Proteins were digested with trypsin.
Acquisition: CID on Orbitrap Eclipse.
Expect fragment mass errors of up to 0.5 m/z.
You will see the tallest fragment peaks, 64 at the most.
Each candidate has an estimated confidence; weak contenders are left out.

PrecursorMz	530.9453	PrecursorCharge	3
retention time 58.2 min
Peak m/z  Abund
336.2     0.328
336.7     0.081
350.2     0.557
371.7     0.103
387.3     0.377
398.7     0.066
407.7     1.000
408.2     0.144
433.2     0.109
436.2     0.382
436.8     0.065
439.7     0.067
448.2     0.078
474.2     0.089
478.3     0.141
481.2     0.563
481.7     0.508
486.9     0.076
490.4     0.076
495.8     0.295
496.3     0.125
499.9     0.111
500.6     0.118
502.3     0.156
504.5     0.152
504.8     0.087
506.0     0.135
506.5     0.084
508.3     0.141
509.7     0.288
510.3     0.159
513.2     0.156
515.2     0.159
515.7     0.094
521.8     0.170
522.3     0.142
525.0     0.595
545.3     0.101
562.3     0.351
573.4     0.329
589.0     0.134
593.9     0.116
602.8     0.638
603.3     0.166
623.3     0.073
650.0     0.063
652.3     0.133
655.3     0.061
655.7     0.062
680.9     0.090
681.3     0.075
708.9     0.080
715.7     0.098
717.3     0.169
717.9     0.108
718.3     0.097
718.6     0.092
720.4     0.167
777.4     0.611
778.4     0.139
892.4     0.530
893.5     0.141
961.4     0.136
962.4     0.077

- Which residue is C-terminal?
  R, arginine.

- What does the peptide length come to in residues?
  The peptide has 11 residues.

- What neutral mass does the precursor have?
  1589.814 Da, i.e. (m/z − 1.00728) × 3.

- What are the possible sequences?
  [TMTpro]-QEHDGFADVLR
How sure: 99%
Could also be: none

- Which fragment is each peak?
  m/z 387.3: y_3
m/z 502.3: y_4
m/z 573.4: y_5
m/z 720.4: y_6
m/z 777.4: y_7
m/z 892.4: y_8
m/z 515.2: y_9^2
m/z 433.2: b_1
m/z 562.3: b_2
m/z 350.2: b_3^2
m/z 407.7: b_4^2
m/z 436.2: b_5^2
m/z 509.7: b_6^2
m/z 602.8: b_8^2
m/z 652.3: b_9^2
m/z 708.9: b_10^2
m/z 681.3: b_3-H2O
m/z 593.9: b_8-H2O^2
m/z 545.3: b_7^2 or b_2-NH3
m/z 525.0: precursor-H2O^3
m/z 778.4: y_7+i
m/z 893.5: y_8+i

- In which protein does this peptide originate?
  Arginine deiminase (arcA, A0ABY3WJU1), residues 48 to 58.